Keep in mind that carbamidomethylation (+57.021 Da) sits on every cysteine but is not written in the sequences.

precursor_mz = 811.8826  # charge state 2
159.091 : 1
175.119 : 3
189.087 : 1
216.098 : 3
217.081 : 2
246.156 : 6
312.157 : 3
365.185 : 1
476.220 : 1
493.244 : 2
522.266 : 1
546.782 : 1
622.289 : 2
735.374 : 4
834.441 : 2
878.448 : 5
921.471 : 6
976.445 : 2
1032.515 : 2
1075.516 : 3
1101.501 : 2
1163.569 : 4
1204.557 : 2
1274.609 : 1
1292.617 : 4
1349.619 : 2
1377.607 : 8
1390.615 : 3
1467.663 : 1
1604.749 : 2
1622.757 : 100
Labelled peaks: 159.091 Imm-W, 175.119 y1, 216.098 b2, 246.156 y2, 522.266 y4, 878.448 y7, 976.445 y8-NH3, 1075.516 y9-NH3, 1101.501 b9, 1204.557 y10-NH3, 1349.619 a11, 1377.607 b11, 1622.757 parent
Possible identities:
#1 SQWEVDRAEFEAR (99%)
Mods: none | Molecular formula: C70H103N21O24 | Bond coverage: 5 of 12 | Precursor neutral mass: 1621.751 Da | Stretches of unproven order: S1-Q2, W3-D6, R7-E9, F10-E11

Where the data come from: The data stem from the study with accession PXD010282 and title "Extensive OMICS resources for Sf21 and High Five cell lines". The study covers Spodoptera frugiperda and Trichoplusia ni. Sample details: strain: High Five; material: cells; extract: tryptic peptides, high pH reversed-phase prefractionated; method: MaxQuant Andromeda peak list, HCD FTMS. Proteins were digested with trypsin. These are deconvoluted peaks, so an ion of higher charge, the precursor included, can appear at its 1+ m/z.